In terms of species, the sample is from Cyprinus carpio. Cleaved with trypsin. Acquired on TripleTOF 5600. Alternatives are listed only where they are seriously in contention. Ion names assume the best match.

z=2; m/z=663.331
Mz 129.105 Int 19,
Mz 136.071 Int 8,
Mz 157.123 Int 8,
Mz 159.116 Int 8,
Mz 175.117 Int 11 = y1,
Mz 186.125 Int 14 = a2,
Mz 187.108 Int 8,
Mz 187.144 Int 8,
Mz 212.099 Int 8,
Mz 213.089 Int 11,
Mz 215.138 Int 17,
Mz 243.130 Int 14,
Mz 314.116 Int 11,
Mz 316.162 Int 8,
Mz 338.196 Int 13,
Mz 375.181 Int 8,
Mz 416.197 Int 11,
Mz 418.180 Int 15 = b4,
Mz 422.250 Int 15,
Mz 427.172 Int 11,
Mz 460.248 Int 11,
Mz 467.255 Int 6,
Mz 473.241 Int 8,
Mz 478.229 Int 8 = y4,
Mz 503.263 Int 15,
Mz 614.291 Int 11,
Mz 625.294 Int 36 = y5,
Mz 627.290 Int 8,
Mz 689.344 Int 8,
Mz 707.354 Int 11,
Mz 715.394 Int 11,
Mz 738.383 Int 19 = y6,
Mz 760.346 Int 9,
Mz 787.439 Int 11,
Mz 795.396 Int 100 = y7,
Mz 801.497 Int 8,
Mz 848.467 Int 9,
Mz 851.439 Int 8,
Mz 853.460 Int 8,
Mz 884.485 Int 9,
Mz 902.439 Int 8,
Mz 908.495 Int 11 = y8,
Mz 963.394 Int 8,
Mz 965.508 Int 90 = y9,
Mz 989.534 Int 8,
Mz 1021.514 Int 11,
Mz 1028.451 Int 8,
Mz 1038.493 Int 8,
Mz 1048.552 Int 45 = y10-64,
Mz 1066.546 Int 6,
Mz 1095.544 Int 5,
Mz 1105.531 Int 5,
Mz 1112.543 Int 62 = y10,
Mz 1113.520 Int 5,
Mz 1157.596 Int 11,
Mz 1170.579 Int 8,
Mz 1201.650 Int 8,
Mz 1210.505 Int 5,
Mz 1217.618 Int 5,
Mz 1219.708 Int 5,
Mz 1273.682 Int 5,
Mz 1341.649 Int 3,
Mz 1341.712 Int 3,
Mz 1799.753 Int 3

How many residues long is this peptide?
12 residues.

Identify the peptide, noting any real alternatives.
  NVM[+15.9949]GIGLFESSR: 99%

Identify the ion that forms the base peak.
m/z 795.396, ion y7, the last 7 residues (GLFESSR), charge 1+.

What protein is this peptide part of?
Uncharacterized protein (A0A8C2IVK0), residues 203 to 214 (not unique: other genes encoding it, 2).

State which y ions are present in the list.
y1, y4, y5, y6, y7, y8, y9 and y10.

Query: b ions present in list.
b4.